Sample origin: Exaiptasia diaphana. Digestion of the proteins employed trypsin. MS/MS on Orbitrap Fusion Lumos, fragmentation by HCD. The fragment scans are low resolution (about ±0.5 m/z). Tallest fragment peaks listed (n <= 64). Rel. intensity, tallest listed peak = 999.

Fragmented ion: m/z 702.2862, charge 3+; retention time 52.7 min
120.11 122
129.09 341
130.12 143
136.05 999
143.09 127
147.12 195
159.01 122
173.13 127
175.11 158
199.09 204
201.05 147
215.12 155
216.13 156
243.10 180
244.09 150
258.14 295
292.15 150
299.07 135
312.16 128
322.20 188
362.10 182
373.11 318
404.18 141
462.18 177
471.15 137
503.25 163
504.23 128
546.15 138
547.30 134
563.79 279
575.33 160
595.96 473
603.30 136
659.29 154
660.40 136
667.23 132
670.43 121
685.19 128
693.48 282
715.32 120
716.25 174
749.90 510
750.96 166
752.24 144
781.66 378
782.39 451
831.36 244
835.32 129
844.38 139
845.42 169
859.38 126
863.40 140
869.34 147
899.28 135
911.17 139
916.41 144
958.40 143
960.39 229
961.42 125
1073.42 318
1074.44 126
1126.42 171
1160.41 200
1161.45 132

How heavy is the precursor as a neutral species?
2103.837 Da, the result of (m/z minus 1.00728) times 3.

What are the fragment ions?
120.11,imm. F
136.05,imm. Y
175.11,y1
199.09,b2-H2O
322.20,y2
362.10,b3-H2O
595.96,y9²⁺
752.24,y6
781.66,y12²⁺
835.32,b13²⁺
863.40,y13²⁺
899.28,y7

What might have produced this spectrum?
ESYYPC(cam)DPH(cam)FVTDDM(ox)R [high]

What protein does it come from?
Uncharacterized protein (A0A913XY70), residues 65 to 80.

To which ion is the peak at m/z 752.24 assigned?
m/z 752.24 is y6: the last 6 residues (VTDDMR), charge 1+.